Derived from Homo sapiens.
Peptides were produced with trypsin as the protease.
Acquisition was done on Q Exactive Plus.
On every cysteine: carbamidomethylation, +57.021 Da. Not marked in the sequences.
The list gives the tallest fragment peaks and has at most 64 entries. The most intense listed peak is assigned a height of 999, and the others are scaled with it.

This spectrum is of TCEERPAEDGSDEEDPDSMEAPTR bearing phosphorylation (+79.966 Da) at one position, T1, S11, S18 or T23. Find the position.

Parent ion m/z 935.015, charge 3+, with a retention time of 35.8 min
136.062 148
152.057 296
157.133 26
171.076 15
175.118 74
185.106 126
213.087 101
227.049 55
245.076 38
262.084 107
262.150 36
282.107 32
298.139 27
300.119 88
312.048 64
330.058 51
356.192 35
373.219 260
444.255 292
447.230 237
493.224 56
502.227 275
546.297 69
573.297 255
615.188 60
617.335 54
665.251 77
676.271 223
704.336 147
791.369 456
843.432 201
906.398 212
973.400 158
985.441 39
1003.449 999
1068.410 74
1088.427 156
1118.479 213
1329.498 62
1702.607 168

The site turns out to be S11: TCEERPAEDGS(ph)DEEDPDSMEAPTR. y9(2+) at 502.227, y7 at 791.369 and y9 at 1003.449 can be matched with the modification on S11, but not with it on S18. ion(s): b5 at 676.271, b8 at 973.400 and b9 at 1088.427 | fits: S11 | does not fit: T1. The assignment to S11 agrees with y4 at 444.255, y7 at 791.369 and y9 at 1003.449, while the assignment to T23 does not.

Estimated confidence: 99%
Assignments:
175.12  y1
373.22  y3
444.26  y4
573.30  y5
704.34  y6
791.37  y7
906.40  y8
1003.45  y9
502.23  y9(2+)
1118.48  y10
262.08  b2
676.27  b5
973.40  b8
1088.43  b9
356.19  y3-17
985.44  y9-18
493.22  y9-18(2+)
1329.50  b12-98
665.25  b12-98(2+)
1702.61  b15-98
213.09  DP internal
245.08  ED internal
282.11  PDS-18 internal
298.14  PAE internal
300.12  PDS internal